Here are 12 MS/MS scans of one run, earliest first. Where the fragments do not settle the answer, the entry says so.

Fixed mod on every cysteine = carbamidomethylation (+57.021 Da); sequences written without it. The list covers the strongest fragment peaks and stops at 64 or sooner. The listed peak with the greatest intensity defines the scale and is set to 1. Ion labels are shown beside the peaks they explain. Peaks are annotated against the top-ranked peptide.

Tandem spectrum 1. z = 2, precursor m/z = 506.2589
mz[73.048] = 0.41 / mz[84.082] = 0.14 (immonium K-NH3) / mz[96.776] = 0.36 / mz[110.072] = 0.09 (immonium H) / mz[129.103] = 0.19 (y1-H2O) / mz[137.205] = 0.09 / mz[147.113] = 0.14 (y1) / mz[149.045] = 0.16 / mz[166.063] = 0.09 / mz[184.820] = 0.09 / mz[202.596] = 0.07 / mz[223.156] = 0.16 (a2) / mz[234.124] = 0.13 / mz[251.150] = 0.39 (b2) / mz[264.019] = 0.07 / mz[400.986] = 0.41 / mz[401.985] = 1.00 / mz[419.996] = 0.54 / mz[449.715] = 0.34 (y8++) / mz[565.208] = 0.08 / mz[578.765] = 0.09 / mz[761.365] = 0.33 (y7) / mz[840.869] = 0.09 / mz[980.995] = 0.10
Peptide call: LHLEEDAGK
ID confidence: 0.80

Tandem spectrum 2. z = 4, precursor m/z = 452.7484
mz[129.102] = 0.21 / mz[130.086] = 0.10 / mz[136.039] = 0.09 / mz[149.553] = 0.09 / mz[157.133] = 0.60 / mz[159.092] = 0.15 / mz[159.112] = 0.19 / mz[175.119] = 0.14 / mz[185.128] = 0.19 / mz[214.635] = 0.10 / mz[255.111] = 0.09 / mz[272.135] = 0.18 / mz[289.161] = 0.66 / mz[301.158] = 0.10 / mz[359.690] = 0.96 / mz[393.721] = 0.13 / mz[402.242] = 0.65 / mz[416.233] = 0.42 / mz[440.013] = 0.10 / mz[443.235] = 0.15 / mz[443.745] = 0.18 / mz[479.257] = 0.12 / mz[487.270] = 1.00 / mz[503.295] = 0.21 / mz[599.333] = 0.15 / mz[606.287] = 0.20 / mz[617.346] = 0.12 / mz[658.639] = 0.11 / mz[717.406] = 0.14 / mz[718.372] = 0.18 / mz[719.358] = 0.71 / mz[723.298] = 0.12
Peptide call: none found

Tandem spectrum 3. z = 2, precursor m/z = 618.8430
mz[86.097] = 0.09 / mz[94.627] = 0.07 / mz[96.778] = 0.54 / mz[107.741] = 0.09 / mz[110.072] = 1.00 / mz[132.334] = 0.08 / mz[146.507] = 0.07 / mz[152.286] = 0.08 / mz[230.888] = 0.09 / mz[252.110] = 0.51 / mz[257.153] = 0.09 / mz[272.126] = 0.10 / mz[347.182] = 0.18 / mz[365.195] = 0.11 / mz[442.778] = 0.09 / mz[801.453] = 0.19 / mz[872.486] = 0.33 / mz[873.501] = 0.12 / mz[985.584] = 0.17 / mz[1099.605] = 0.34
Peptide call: no reliable match

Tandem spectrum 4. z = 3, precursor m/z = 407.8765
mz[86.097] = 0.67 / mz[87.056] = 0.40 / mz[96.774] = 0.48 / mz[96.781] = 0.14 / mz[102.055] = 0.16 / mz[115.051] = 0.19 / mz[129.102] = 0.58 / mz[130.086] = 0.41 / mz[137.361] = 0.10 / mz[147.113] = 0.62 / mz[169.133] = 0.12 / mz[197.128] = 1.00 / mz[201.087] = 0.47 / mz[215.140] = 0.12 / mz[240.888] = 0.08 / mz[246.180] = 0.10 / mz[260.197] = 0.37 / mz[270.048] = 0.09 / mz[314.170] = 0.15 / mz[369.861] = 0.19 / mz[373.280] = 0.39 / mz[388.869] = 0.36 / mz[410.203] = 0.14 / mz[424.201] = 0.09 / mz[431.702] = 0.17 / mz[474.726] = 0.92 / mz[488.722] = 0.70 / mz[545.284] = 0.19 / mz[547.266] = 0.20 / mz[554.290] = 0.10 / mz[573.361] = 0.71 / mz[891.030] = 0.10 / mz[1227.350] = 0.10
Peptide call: no reliable match

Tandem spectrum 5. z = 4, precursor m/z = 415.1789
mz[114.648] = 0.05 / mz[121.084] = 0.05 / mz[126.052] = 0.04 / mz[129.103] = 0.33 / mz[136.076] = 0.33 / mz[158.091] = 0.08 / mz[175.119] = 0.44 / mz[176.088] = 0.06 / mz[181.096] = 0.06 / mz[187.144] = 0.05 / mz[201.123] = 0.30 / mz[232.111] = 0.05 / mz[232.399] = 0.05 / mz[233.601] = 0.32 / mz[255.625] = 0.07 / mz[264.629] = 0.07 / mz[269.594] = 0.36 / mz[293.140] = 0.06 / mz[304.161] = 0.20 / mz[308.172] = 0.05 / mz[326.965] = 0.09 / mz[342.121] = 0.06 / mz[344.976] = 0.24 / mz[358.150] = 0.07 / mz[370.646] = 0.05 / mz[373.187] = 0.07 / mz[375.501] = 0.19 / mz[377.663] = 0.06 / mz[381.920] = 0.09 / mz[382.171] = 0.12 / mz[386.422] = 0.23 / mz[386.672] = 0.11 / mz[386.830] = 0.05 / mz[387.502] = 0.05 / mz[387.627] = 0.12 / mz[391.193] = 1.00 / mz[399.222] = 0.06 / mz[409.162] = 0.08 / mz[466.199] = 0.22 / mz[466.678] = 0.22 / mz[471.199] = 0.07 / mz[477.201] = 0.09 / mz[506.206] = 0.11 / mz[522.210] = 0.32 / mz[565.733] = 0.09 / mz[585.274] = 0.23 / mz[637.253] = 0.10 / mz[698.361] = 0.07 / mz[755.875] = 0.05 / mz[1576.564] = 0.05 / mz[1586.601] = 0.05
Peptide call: unidentified

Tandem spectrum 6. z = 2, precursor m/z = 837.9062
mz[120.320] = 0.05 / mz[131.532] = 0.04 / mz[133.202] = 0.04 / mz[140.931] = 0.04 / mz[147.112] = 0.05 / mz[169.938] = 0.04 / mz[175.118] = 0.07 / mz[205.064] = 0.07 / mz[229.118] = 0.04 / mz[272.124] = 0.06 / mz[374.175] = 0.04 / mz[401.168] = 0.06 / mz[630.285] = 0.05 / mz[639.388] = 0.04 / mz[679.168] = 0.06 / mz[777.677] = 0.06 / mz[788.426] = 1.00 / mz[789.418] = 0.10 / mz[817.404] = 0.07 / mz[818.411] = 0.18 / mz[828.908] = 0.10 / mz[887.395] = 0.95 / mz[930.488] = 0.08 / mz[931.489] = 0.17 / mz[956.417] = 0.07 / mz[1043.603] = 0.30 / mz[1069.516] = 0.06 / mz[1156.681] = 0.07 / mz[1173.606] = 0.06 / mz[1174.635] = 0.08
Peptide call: no confident match

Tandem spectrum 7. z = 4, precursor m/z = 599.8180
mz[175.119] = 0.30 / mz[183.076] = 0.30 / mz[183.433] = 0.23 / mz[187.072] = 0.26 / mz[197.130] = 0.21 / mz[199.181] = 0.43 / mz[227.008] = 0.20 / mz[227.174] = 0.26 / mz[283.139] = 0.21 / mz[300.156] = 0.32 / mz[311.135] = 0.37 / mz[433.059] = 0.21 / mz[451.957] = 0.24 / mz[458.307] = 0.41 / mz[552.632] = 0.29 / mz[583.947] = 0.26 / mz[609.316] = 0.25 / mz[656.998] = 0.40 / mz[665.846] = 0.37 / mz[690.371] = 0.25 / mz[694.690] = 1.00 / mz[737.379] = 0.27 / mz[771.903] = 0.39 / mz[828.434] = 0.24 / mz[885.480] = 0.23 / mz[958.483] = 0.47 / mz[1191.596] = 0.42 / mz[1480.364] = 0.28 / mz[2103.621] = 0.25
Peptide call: no peptide assigned

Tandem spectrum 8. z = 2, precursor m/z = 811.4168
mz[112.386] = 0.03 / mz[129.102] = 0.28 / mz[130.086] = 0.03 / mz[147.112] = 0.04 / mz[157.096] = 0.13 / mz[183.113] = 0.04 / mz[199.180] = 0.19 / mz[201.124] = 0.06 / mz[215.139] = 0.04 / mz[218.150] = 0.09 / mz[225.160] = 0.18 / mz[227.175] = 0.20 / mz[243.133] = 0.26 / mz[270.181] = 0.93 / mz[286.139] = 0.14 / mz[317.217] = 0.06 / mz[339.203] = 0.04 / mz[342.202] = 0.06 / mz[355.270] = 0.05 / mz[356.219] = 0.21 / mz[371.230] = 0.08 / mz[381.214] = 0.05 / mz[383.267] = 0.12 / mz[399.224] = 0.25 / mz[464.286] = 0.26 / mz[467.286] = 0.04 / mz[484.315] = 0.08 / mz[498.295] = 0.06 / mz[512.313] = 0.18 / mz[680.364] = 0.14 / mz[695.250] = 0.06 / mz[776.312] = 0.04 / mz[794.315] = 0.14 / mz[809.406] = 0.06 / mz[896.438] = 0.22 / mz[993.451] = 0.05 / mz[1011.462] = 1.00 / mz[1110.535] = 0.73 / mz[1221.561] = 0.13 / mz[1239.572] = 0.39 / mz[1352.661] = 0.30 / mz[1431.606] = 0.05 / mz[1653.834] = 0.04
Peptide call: unassigned

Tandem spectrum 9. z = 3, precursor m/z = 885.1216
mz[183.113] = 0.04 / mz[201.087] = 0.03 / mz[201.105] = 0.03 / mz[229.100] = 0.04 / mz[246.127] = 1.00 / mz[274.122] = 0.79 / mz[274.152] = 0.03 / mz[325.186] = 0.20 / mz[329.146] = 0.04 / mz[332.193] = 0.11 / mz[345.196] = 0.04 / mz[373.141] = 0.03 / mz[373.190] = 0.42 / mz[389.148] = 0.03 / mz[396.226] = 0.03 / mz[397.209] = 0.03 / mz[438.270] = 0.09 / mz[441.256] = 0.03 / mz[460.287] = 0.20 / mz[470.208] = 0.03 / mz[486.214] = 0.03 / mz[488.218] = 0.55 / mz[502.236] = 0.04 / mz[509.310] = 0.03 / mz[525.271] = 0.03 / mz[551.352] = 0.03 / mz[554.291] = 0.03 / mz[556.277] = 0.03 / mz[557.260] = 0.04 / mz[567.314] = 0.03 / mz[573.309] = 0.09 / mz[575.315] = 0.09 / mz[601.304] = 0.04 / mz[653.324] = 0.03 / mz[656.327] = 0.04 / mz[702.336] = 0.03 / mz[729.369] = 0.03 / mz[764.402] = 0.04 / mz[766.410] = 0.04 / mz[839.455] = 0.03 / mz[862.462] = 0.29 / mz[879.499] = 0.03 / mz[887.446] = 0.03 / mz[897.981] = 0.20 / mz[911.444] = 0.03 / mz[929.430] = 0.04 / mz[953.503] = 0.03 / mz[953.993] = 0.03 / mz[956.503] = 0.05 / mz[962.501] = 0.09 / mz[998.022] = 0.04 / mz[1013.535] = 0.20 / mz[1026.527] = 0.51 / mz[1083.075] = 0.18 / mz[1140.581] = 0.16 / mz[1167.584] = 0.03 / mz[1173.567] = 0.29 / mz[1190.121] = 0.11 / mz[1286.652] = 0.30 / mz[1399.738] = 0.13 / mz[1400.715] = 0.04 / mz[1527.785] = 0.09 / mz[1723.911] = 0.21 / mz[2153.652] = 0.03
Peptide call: unidentified

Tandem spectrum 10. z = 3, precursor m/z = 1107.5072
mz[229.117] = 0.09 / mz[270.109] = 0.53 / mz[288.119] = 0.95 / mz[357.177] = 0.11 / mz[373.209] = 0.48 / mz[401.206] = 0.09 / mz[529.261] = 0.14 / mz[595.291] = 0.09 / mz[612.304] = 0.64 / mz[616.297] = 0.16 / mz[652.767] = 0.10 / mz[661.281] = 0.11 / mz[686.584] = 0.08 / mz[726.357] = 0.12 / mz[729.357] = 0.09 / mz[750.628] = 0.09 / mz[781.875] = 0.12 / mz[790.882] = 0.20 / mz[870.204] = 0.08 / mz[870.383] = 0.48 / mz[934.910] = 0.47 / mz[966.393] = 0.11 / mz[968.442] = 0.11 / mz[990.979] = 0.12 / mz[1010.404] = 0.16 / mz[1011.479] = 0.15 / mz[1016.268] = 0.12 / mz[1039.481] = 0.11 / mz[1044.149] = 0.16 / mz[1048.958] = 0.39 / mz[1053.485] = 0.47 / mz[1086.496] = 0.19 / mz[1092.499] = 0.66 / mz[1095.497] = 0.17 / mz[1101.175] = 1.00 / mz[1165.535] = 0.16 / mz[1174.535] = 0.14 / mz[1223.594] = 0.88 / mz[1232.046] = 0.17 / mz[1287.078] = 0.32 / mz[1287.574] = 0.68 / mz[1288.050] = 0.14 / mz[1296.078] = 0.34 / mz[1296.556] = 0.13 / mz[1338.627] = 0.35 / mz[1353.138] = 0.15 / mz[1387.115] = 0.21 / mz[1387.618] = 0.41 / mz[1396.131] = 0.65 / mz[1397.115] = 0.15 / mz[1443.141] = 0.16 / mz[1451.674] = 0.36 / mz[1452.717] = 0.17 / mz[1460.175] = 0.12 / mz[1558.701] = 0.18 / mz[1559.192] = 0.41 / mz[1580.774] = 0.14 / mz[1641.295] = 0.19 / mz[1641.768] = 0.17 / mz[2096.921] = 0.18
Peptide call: not identified

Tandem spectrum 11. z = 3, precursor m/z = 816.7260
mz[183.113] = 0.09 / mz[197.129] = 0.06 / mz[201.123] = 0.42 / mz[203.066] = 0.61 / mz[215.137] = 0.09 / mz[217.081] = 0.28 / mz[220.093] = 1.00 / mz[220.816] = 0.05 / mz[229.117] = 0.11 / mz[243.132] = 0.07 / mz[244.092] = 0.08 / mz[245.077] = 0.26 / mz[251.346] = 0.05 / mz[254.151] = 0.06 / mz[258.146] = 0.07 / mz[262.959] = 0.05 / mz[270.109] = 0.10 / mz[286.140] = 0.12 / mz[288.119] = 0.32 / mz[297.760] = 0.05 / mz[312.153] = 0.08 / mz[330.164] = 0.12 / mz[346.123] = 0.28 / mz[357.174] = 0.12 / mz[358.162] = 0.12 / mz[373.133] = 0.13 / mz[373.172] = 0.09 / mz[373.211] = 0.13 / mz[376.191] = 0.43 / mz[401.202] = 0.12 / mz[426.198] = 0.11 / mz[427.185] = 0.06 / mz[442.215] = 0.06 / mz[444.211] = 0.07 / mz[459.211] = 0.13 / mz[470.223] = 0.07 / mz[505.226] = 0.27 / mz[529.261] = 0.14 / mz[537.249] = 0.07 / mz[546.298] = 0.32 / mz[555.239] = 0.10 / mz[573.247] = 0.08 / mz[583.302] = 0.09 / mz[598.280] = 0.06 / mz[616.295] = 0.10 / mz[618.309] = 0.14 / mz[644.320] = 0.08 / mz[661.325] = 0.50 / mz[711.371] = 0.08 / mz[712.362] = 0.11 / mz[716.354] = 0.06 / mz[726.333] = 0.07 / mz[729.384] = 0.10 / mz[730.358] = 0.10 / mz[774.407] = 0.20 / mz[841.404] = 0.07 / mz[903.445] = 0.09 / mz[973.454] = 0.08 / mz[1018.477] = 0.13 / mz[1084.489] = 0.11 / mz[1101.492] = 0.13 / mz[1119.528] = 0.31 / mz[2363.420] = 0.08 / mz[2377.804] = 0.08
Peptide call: unidentified

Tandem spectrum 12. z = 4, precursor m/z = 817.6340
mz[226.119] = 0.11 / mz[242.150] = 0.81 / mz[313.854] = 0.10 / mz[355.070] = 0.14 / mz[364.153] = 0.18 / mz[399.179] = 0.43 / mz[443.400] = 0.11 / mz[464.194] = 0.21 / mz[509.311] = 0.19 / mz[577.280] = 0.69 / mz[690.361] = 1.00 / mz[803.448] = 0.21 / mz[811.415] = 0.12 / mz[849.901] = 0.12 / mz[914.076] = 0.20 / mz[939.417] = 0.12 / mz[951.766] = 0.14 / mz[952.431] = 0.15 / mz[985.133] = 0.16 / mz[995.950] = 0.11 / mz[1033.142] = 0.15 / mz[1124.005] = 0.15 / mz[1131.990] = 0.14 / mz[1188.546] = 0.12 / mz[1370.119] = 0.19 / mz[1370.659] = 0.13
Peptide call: not identified

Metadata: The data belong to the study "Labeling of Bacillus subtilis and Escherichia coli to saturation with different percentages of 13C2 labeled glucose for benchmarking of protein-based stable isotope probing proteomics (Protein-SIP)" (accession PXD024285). Species listed for the study: Escherichia coli and Bacillus subtilis subsp. subtilis 6051-HGW. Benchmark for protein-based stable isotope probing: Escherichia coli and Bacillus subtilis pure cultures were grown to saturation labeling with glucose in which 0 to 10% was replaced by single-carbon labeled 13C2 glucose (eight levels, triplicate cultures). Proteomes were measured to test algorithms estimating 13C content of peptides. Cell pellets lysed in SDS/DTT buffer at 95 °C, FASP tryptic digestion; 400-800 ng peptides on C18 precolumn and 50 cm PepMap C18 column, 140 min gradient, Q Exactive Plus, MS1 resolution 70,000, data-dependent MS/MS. The sample: strain: ATCC 6051; material: cells; medium: Bacillus minimal medium with glucose; treatment: glucose-2-13C labeling; dose: 0% 13C2 glucose (natural abundance). Protein cleavage by trypsin. The mass spectrometer used was Q Exactive Plus, with HCD as the fragmentation method.